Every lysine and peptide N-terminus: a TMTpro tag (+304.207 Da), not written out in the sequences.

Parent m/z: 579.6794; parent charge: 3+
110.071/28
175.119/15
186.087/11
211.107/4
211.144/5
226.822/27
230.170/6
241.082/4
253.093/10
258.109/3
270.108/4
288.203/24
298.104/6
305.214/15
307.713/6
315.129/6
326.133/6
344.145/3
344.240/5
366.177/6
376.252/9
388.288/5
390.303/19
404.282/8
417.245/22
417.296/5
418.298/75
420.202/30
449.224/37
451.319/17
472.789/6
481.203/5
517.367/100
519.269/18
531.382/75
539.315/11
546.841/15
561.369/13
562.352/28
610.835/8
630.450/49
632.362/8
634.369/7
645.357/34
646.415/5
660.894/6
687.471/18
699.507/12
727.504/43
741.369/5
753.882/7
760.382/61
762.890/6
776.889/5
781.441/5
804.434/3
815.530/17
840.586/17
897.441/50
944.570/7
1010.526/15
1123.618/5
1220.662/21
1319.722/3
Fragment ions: 175.119 y1 | 288.203 y2 | 417.245 y3 | 645.357 y5 | 760.382 y6 | 897.441 y7 | 449.224 y7^2+ | 1010.526 y8 | 1123.618 y9 | 1220.662 y10 | 610.835 y10^2+ | 1319.722 y11 | 418.298 b1 | 517.367 b2 | 727.504 b4 | 840.586 b5 | 546.841 b7^2+ | 660.894 b9^2+ | 390.303 a1 | 699.507 a4 | 211.144 PL internal | 253.093 HD internal | 344.145 DID internal | 366.177 IHD internal | 481.203 HDID internal | 110.071 immonium H | 305.214 tag ion
Call: IVPLIHDIDELR
Posterior probability: 99%
Elemental formula: C73[13C]7H134N18[15N]2O22; Theoretical neutral mass: 1736.0157 Da; Backbone bonds with an ion: 10 of 11; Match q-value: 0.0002; Neutral mass: 1736.016 Da

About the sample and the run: Digestion of the proteins employed trypsin. Tandem mass spectra were obtained on Orbitrap Fusion Lumos.